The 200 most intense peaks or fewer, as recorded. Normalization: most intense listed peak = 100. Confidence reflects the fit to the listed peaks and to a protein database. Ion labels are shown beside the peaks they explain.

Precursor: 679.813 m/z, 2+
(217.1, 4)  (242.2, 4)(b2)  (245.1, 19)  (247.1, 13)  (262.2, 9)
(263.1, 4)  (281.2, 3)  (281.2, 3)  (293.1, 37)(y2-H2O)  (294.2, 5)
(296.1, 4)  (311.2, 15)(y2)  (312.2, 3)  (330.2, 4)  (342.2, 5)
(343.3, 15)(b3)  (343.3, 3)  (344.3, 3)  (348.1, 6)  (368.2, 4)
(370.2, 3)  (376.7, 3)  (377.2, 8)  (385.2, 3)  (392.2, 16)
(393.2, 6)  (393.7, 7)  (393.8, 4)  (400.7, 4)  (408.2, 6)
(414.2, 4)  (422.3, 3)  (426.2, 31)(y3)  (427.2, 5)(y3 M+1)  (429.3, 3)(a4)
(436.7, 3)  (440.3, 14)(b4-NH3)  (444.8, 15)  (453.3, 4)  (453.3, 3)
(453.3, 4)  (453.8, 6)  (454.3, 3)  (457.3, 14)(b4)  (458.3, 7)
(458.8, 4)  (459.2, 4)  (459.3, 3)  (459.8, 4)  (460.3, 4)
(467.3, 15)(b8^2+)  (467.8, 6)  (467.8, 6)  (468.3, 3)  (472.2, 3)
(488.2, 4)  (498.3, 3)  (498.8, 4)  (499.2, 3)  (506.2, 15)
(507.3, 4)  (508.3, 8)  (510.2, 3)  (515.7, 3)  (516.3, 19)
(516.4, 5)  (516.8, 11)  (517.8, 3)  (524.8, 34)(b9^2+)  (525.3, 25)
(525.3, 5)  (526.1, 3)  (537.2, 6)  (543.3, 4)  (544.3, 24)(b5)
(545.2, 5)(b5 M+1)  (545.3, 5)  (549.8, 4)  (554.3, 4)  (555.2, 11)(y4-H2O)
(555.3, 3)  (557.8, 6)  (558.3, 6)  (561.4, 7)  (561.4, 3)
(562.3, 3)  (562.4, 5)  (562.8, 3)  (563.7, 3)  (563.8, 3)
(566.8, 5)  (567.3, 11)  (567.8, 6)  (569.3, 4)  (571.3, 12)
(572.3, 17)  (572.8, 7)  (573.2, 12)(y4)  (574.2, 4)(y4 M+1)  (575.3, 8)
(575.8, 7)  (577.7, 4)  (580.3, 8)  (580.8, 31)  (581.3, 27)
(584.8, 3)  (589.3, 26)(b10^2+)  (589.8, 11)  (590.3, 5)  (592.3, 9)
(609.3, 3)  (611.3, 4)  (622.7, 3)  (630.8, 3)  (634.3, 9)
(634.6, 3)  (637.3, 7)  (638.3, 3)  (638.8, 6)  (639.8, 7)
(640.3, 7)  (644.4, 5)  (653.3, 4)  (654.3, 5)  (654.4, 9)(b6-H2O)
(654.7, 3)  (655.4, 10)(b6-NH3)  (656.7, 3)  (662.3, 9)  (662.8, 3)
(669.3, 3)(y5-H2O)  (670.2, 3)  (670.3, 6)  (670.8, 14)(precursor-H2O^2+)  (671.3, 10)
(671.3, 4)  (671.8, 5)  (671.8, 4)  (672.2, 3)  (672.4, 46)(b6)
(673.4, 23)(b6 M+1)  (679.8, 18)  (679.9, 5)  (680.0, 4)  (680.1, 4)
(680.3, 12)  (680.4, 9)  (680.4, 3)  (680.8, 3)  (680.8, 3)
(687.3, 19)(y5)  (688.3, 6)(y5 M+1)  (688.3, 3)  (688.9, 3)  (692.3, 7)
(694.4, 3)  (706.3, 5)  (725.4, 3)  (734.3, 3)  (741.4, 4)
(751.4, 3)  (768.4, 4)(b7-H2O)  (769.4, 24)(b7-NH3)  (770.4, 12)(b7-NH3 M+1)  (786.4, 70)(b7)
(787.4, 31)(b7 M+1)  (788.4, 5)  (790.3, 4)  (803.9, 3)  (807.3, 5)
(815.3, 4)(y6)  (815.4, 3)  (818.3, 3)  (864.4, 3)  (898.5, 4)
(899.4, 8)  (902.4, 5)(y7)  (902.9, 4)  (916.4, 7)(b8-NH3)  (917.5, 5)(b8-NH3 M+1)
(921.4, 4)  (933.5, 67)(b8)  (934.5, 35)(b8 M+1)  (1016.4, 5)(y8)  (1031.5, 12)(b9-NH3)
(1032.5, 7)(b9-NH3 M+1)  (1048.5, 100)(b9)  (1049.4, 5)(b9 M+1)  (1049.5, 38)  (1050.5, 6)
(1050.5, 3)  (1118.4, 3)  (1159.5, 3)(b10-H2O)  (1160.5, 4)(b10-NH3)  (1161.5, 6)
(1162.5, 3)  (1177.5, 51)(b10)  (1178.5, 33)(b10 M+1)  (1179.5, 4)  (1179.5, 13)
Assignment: KLTNSQNFDEY (prob. 0.99)
Elemental formula: C59H87N15O22
Bond coverage: 9 of 10
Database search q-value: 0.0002
Protein's organism: Homo sapiens
Neutral mass: 1357.611 Da
Residues whose order the peaks leave open: K1-L2

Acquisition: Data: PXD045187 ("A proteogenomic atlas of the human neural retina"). Source species: Homo sapiens. Proteogenomic atlas of the healthy human neural retina, combining long-read RNA sequencing, whole-genome sequencing and shotgun proteomics to find novel transcript and protein isoforms. Neural retina from three donors without visual impairment was digested with several proteases to maximise coverage and searched against a custom database of predicted novel open reading frames. For digestion, chymotrypsin was used. Which instrument? timsTOF Pro 2. MS2 resolution: low (0.5 m/z tolerance).